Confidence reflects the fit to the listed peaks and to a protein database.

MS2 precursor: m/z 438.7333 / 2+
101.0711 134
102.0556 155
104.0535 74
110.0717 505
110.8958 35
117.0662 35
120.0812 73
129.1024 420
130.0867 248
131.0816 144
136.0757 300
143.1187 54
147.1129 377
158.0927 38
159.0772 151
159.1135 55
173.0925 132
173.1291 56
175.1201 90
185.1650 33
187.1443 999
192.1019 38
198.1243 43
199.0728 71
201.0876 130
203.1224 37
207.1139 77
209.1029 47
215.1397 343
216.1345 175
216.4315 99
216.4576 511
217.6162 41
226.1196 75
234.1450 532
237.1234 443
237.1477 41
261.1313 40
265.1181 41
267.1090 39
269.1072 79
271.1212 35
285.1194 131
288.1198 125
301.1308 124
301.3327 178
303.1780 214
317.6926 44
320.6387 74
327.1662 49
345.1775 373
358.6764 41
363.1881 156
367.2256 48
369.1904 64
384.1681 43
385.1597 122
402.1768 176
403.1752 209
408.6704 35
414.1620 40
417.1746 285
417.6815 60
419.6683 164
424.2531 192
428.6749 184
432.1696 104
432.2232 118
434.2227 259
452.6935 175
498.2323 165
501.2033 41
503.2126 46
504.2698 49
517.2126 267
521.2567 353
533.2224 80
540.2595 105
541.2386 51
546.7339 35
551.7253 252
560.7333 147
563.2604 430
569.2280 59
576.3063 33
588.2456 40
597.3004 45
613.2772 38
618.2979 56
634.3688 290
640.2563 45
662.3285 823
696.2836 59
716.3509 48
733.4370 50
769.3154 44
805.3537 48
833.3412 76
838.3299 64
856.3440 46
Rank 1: TLVMEQR [very strong]
PTMs: none | Formula: C36H65N11O12S | Calculated monoisotopic mass: 875.4535 Da | Mass error: -1.6 ppm | Explained intensity: 23% | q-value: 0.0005 | Stretches of unproven order: T1-L2
Marked peaks: [(187.1443, "a(2)"), (662.3285, "y(5)"), (563.2604, "y(4)"), (215.1397, "b(2)"), (303.1780, "y(2)"), (102.0556, "imm. E"), (101.0711, "imm. Q"), (432.2232, "y(3)"), (175.1201, "y(1)"), (104.0535, "imm. M"), (158.0927, "y(1)-NH3")]
Probable second peptide in the scan: TYHMYHAESISAESK (4+, m/z 439.20): y(1) 147.1129, y(2) 234.1450, b(2) 265.1181, y(3) 363.1881, b(3) 402.1768, y(4) 434.2227, y(5) 521.2567, b(4) 533.2224, b(5) 696.2836, b(6) 833.3412

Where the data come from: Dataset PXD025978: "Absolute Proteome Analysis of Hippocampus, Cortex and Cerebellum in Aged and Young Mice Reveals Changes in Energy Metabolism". Taxon: Mus musculus. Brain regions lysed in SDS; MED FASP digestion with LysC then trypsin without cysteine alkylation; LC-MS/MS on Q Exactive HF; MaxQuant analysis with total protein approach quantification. Sample details: strain: C57BL/10J; extract: SDS lysate, MED FASP LysC and trypsin digest. Proteins were subjected to digestion with trypsin. Spectra were acquired by HCD fragmentation; the instrument was Q Exactive HF.